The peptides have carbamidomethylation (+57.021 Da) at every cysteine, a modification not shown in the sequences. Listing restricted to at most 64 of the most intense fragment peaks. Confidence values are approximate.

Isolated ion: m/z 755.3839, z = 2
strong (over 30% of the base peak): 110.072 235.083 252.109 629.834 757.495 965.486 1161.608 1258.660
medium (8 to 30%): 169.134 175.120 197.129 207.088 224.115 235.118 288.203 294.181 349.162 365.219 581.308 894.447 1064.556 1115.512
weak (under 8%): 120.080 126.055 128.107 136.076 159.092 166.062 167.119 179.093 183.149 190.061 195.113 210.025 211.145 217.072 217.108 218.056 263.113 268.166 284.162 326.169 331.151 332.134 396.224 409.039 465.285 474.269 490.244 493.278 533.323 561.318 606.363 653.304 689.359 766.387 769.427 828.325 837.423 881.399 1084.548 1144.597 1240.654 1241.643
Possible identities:
#1 NHPPVAGAIYWER (0.99)
PTMs: none | Elemental formula: C70H100N20O18 | Calculated monoisotopic mass: 1508.7524 Da | Precursor mass error: +0.5 ppm | Intensity explained: 78% | Bonds covered: 10 of 12 | Neutral mass: 1508.753 Da | Order taken from the database: N1-H2, W11-E12
Ions assigned: y1+ at 175.120 | y3+ at 490.244 | y4+ at 653.304 | y5+ at 766.387 | y6+ at 837.423 | y7+ at 894.447 | y8+ at 965.486 | y9+ at 1064.556 | y10+ at 1161.608 | y10++ at 581.308 | y11+ at 1258.660 | y11++ at 629.834 | b2+ at 252.109 | b3+ at 349.162 | y11-H2O+ at 1240.654 | y11-NH3+ at 1241.643 | y12-H2O++ at 689.359 | b2-NH3+ at 235.083 | b3-H2O+ at 331.151 | b3-NH3+ at 332.134 | a2+ at 224.115 | internal PP-CO at 167.119 | internal PV-CO at 169.134 | internal PP at 195.113 | internal PV at 197.129 | internal HP at 235.118 | internal PVA at 268.166 | internal PPV at 294.181 | internal PPVA at 365.219 | internal PVAGA at 396.224 | internal PPVAGA at 493.278 | immonium H at 110.072 | immonium Y at 136.076 | immonium W at 159.092

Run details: Sampled organism(s): Homo sapiens. Digestion: trypsin. The fragments were produced by HCD.